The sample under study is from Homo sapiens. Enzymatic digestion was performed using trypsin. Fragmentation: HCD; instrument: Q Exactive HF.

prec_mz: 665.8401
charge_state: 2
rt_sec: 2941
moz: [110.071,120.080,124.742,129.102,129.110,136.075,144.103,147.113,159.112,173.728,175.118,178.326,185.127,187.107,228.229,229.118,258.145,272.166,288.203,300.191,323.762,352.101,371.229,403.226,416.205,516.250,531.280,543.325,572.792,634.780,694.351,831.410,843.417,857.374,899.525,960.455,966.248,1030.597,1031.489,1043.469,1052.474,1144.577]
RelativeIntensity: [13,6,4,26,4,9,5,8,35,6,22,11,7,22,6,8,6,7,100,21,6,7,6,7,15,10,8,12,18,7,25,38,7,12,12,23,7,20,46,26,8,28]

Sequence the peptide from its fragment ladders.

The precursor appears at m/z 665.8401 with charge 2+; its neutral mass is 1329.666 Da.

y ions read from the C-terminal end; the starting point is water plus a proton (19.018):
y1 175.118: +156.100 = R
y2 288.203: +113.085 = L/I
y3 403.226: +115.023 = D
y4 531.280: +128.054 = Q
y5 694.351: +163.071 = Y
y6 831.410: +137.059 = H
y7 960.455: +129.045 = E
y8 1031.489: +71.034 = A
y9 1144.577: +113.088 = L/I
From: last y ion; to: whole peptide (MH+); difference: 186.10 = a gap that could be W, or S + V

The b ladder begins at 1.007 (a proton) and is read from the N-terminus:
b2 187.107: +186.100 = a gap that could be S + V
b3 300.191: +113.084 = L/I
b4 371.229: +71.038 = A
b? 1043.469: +672.240 = an open gap
From the end of the b ladder to the whole peptide (MH+, less water): 269.19 = a gap that could be L/I + R

That gives [gap 186.100]LAEHYQDLR; these steps do not settle the rest. L = Leu or Ile.

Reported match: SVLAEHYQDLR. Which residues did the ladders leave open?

Gap 186.100 -> SV (186.100)
Total: 1329.668 Da calculated, 1329.666 Da from the precursor.

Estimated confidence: near certain
Labelled peaks: 110.071 -> imm. H; 136.075 -> imm. Y; 159.112 -> a2; 175.118 -> y1; 185.127 -> LA internal; 187.107 -> b2; 229.118 -> DL internal; 288.203 -> y2; 300.191 -> b3; 371.229 -> b4; 403.226 -> y3; 416.205 -> y6^2; 516.250 -> y8^2; 531.280 -> y4; 572.792 -> y9^2; 694.351 -> y5; 831.410 -> y6; 960.455 -> y7; 1031.489 -> y8; 1043.469 -> b9; 1144.577 -> y9